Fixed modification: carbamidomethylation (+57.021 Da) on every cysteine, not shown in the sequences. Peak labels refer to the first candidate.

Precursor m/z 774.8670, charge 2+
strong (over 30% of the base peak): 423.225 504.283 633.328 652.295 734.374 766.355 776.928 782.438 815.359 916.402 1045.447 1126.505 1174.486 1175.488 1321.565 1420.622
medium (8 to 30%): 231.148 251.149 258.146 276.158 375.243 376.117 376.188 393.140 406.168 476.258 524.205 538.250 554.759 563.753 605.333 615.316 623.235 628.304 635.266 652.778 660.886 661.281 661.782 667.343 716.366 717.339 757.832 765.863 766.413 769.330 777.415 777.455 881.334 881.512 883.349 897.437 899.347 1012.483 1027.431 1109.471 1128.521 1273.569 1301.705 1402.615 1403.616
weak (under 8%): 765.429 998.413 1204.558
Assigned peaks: 276.158 = y2 +EK, 423.225 = y3 +F, 538.250 = y4 +D, 652.295 = y5 +N, 815.359 = y6 +Y, 916.402 = y7 +T, 1045.447 = y8 +E, 1174.486 = y9 +E, 1321.565 = y10 +F, 661.281 = y10++, 1420.622 = y11 +V, 375.243 = b3 +KVF, 504.283 = b4 +E, 633.328 = b5 +E, 734.374 = b6 +T, 897.437 = b7 +Y, 1126.505 = b9 +ND, 563.753 = b9++, 1273.569 = b10 +F, 1402.615 = b11 +E, 258.146 = y2-H2O, 635.266 = y5-NH3, 1027.431 = y8-H2O, 652.778 = y10-NH3++, 1403.616 = y11-NH3, 615.316 = b5-H2O, 716.366 = b6-H2O, 717.339 = b6-NH3, 1109.471 = b9-NH3, 554.759 = b9-H2O++, 605.333 = a5, 765.863 = precursor-H2O++, 766.355 = precursor-NH3++, 376.188 = internal VFE, 393.140 = internal YND, 661.782 = y10++ M+1, 1175.488 = y9 M+1
Best hit: KVFEETYNDFEK, probability 0.99
Molecular formula: C71H101N15O24 | Intensity explained: 76% | Bonds covered: 11 of 11

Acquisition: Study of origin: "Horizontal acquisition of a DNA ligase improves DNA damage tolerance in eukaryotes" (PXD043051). The sample analysed here came from Adineta vaga. The sample: material: whole animal soluble protein extract. enzyme=trypsin. Acquired on timsTOF Pro.